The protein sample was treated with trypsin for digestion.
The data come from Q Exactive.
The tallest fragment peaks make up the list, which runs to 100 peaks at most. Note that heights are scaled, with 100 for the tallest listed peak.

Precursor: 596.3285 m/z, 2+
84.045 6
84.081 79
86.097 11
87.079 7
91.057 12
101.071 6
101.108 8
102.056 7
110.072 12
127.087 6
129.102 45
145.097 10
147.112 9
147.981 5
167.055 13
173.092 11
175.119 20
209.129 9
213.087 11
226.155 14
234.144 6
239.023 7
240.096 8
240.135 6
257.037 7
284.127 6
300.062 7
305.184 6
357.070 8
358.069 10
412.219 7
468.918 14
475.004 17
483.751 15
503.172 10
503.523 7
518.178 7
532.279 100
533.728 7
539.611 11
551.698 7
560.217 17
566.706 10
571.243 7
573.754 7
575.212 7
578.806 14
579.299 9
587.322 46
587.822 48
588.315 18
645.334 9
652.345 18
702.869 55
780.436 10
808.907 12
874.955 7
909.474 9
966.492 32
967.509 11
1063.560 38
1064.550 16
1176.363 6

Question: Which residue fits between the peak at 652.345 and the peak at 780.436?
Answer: The peaks are 128.091 apart, matching lysine (K) with residue mass 128.095.

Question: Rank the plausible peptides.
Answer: KPGEKTFTQR (near certain, 99%)

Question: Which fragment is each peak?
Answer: immonium E-H2O at 84.045 | immonium K-NH3 at 84.081 | immonium Q at 101.071 | a1 at 101.108 | immonium E at 102.056 | y1 at 175.119 | b2-NH3 at 209.129 | b2 at 226.155 | b4 at 412.219 | y8++ at 483.751 | y9++ at 532.279 | p-H2O++ at 587.322 | p-NH3++ at 587.822 | y5 at 652.345 | y6 at 780.436 | y7 at 909.474 | y8 at 966.492 | y9 at 1063.560

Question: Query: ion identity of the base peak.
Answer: m/z 532.279 is assigned as y9++, that is, the last 9 residues (PGEKTFTQR), charge 2+.

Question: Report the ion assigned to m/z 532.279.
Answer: m/z 532.279 is assigned as y9++, that is, the last 9 residues (PGEKTFTQR), charge 2+.

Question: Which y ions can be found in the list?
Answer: y1, y5, y6, y7, y8 and y9.